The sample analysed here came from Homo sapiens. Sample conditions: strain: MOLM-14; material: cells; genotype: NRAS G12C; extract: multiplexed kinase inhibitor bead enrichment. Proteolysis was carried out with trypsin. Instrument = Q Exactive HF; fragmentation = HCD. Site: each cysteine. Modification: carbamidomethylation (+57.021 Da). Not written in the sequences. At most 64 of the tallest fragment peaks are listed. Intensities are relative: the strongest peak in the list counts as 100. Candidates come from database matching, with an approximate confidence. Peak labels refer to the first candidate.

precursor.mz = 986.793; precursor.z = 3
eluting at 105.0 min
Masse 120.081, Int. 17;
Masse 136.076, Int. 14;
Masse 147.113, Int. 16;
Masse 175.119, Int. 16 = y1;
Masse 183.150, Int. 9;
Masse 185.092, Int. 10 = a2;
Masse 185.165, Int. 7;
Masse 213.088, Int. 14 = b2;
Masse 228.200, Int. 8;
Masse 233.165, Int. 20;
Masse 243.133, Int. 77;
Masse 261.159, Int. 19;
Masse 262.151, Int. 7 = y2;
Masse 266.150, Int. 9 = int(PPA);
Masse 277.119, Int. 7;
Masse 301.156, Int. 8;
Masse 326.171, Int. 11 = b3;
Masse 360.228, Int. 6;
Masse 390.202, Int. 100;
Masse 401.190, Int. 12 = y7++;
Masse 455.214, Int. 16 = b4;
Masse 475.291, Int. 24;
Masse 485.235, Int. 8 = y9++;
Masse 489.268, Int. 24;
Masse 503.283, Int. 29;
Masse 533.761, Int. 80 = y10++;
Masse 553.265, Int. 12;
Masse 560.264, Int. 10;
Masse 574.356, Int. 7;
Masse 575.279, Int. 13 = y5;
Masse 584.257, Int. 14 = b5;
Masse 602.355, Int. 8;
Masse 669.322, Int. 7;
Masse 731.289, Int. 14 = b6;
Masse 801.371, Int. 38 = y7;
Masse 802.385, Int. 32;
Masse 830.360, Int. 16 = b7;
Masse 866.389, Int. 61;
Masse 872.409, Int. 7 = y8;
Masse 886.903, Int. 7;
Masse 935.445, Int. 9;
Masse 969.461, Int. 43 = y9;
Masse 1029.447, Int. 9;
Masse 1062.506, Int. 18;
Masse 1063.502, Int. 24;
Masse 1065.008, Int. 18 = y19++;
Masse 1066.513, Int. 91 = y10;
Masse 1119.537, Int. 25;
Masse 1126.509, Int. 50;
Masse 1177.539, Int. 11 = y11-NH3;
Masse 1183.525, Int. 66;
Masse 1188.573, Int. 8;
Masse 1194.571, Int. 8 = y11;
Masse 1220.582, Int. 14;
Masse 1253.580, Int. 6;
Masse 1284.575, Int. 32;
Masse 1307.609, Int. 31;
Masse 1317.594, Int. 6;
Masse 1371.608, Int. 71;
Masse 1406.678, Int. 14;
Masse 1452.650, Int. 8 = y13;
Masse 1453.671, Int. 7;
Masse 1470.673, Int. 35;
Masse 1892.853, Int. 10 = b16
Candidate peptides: {"DPLEEM[Oxidation]VPLSHLEEEQPPAPESPESR": "confident, 99%"}
Elemental formula: C126H196N32O48S
Monoisotopic mass: 2957.3600 Da
Matched intensity: 33%
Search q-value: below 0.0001
Protein: Microtubule-associated serine/threonine-protein kinase 3 (MAST3, O60307)
Taxon: Homo sapiens
Likely also present: LEFIVSTGPYPSESAM[Oxidation]TK (2+), giving y1 147.11, b2 243.13, b3 390.20, b4 503.28, y5 553.27, b5 602.36, y8 866.39, y10 1126.51, y11 1183.53, y12 1284.58, y13 1371.61, y14 1470.67